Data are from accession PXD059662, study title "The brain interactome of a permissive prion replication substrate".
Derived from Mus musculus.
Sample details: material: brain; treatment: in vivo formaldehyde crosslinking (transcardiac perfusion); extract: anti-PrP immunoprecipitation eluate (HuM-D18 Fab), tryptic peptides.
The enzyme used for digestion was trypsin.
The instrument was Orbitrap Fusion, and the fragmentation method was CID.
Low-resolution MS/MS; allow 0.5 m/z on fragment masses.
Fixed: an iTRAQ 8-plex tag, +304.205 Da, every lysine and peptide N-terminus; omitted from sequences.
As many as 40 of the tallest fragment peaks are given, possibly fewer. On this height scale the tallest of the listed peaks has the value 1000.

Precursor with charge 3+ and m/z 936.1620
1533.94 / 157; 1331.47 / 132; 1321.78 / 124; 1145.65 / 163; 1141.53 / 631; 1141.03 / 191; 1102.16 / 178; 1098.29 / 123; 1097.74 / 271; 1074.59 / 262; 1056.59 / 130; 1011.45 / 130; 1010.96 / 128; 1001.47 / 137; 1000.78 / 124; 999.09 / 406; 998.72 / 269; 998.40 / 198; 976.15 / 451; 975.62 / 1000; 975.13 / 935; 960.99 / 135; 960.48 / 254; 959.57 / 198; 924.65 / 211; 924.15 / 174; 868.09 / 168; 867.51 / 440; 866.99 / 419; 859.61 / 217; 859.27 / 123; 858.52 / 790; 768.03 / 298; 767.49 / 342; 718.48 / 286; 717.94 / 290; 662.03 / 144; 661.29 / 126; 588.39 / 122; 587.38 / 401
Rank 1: IGQESLEFILVQADTPSSPSIDR
Confidence: good
Mods: only the fixed ones; Formula: C116[13C]7H200N31[15N]O42; Calculated mass: 2805.4703 Da; Error: -2.2 ppm; Intensity explained: 38%; Backbone bonds with an ion: 7 of 22; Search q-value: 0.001; Taxon: Mus musculus; Neutral mass: 2805.464 Da; Stretches of unproven order: I1-I9, L10-V11, P16-S18, P19-R23
Fragment matches:
b15++	975.13
y8	858.52
b13++	866.99
y5	587.38
b11++	767.49
y10	1074.59
b14++	924.65
y9	959.57
y11	1145.65
b11	1533.94
y10-H2O	1056.59
b9	1321.78
y5 13C	588.39